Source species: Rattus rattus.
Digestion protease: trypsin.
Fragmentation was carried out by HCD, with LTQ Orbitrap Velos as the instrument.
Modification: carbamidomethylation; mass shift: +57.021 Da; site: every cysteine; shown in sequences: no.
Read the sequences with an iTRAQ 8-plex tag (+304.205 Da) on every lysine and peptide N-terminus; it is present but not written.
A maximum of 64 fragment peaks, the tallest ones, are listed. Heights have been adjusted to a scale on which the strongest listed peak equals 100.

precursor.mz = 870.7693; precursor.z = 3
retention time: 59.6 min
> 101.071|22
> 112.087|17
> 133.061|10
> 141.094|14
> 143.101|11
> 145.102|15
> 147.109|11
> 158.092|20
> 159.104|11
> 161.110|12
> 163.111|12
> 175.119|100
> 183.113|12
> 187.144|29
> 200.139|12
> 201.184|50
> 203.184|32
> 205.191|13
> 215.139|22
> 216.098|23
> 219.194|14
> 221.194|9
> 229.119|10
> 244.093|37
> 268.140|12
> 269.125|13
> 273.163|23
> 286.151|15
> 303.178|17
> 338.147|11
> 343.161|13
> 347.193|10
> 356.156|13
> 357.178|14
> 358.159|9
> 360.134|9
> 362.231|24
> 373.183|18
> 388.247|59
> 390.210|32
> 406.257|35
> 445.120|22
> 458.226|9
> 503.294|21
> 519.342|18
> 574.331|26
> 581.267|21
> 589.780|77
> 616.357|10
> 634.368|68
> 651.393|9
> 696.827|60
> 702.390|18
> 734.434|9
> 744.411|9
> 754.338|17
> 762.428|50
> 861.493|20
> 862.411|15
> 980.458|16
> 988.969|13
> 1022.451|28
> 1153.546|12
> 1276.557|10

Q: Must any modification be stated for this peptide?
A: None to report.

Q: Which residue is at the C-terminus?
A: The residue is arginine (R).

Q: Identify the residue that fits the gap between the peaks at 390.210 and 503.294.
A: The peaks are 113.084 apart, matching leucine or isoleucine (L/I) with residue mass 113.084.

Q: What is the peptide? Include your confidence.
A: TLDQVLEDVDRCCQALSQR (confidence 99%)

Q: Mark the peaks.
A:
mz,ion
101.071,immonium Q
112.087,immonium R-17
158.092,y1-17
175.119,y1
216.098,int. SQ
229.119,int. LD
244.093,int. DQ
286.151,y2-17
303.178,y2
343.161,int. DQV
357.178,int. LDQ
358.159,int. LED
360.134,int. CQA
373.183,y3-17
390.210,y3
406.257,b1
503.294,y4
519.342,b2
574.331,y5
581.267,y9-17^2
589.780,y9^2
616.357,b3-18
634.368,b3
696.827,y11^2
702.390,y6
734.434,a4
754.338,y12^2
762.428,b4
861.493,b5
980.458,y16-17^2
988.969,y16^2
1022.451,y8
1276.557,y10-17

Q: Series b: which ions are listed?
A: b1, b2, b3, b4 and b5.

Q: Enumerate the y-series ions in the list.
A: y1, y2, y3, y4, y5, y6, y8, y9, y11, y12 and y16.